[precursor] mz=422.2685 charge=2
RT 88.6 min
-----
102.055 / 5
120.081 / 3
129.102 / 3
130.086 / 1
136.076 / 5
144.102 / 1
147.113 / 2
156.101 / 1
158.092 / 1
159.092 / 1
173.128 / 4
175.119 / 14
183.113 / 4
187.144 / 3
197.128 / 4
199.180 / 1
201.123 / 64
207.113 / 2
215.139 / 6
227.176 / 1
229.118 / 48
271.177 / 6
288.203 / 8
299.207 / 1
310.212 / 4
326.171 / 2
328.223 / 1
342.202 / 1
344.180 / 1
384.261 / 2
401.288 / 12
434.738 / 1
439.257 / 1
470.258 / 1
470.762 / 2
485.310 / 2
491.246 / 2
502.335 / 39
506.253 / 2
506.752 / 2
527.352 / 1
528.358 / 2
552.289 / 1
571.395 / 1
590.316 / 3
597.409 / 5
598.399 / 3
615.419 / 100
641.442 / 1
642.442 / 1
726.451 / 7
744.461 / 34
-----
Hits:
1. VELTILR | 99%
PTMs: none
Elemental formula: C38H70N10O11
Precursor error: -0.1 ppm
Intensity explained: 88%
Backbone bonds with an ion: 6 of 6
Precursor neutral mass: 842.522 Da
Stretches of unproven order: none
Assignments:
-----
102.055 / 5 imm. E
120.081 / 3 ?
129.102 / 3 ?
130.086 / 1 ?
136.076 / 5 ?
144.102 / 1 ?
147.113 / 2 ?
156.101 / 1 ?
158.092 / 1 y1-NH3
159.092 / 1 ?
173.128 / 4 ?
175.119 / 14 y1
183.113 / 4 ?
187.144 / 3 internal-LT-CO
197.128 / 4 internal-LT-H2O
199.180 / 1 internal-IL-CO
201.123 / 64 a2
207.113 / 2 ?
215.139 / 6 internal-LT
227.176 / 1 internal-IL
229.118 / 48 b2
271.177 / 6 y2-NH3
288.203 / 8 y2
299.207 / 1 y5-H2O++
310.212 / 4 internal-LTI-H2O
326.171 / 2 internal-ELT-H2O
328.223 / 1 internal-LTI
342.202 / 1 b3
344.180 / 1 internal-ELT
384.261 / 2 y3-NH3
401.288 / 12 y3
434.738 / 1 ?
439.257 / 1 ?
470.258 / 1 ?
470.762 / 2 ?
485.310 / 2 y4-NH3
491.246 / 2 ?
502.335 / 39 y4
506.253 / 2 ?
506.752 / 2 ?
527.352 / 1 ?
528.358 / 2 ?
552.289 / 1 ?
571.395 / 1 ?
590.316 / 3 ?
597.409 / 5 y5-H2O
598.399 / 3 ?
615.419 / 100 y5
641.442 / 1 ?
642.442 / 1 ?
726.451 / 7 y6-H2O
744.461 / 34 y6
-----

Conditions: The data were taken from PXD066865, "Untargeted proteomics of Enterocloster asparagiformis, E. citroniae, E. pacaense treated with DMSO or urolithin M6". Sample details: material: cell lysate; treatment: vehicle (DMSO); time: 4 h. The protease here was trypsin. The instrument in this experiment was Orbitrap Fusion.